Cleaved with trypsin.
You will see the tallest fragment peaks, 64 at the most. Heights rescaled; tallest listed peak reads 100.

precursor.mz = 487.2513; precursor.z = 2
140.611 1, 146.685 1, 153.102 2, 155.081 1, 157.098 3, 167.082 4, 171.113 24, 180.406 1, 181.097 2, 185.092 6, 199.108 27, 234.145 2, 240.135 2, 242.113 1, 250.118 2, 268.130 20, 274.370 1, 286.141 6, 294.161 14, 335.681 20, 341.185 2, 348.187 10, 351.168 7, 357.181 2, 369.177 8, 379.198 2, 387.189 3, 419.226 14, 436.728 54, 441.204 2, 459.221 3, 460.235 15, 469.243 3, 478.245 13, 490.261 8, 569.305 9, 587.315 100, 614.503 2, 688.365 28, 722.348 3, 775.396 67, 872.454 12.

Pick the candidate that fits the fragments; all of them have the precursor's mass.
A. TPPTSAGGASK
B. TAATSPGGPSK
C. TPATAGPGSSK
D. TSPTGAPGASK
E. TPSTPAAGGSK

Option: E; peptide: TPSTPAAGGSK. b and y ions that find a matching peak: 7 for A, 3 for B, 5 for C, 8 for D and 13 for E.

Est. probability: 0.99
Labelled peaks: 234.145: y2+ +SK; 348.187: y4+ +GG; 419.226: y5+ +A; 490.261: y6+ +A; 587.315: y7+ +P; 294.161: y7++; 688.365: y8+ +T; 775.396: y9+ +S; 872.454: y10+ +P; 436.728: y10++; 199.108: b2+ +TP; 286.141: b3+ +S; 387.189: b4+ +T; 569.305: y7-H2O+; 335.681: y8-H2O++; 379.198: y9-H2O++; 181.097: b2-H2O+; 268.130: b3-H2O+; 369.177: b4-H2O+; 722.348: b9-H2O+; 171.113: a2+; 478.245: parent-H2O++; 157.098: int(PS-CO); 167.082: int(PS-H2O); 185.092: int(PS); 240.135: int(PAA); 341.185: int(TPAA); 357.181: int(STPA)